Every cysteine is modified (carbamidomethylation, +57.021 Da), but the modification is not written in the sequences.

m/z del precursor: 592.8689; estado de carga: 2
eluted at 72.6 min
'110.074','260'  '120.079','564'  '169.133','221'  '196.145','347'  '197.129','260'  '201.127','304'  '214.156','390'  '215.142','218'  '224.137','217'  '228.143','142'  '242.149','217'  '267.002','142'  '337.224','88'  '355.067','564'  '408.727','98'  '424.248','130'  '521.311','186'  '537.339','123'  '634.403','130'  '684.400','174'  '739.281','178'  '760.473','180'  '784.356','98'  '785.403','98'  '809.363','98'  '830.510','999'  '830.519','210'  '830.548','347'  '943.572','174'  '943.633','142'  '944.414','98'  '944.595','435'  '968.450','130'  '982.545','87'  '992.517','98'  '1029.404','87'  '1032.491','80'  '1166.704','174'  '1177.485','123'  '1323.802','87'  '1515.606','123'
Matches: {"QILPVLNIFK": "90%"}
Calculated mass: 1183.7329 Da; Mass error: -8.1 ppm; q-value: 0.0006; Observed mass: 1183.723 Da
Annotated peaks:
521.31 → y4
634.40 → y5
830.51 → y7
242.15 → b2
224.14 → b2-H2O
337.22 → b3-H2O
760.47 → b7-H2O
214.16 → a2
537.34 → int. PVLNI
120.08 → imm F

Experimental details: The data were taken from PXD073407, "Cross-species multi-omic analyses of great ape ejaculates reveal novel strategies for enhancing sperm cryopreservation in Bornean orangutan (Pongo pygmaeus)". Species in the dataset: Pan troglodytes and Pongo pygmaeus. Experimental condition: material: sperm cells. Digestion was done with trypsin. Instrument for these spectra: Orbitrap Fusion.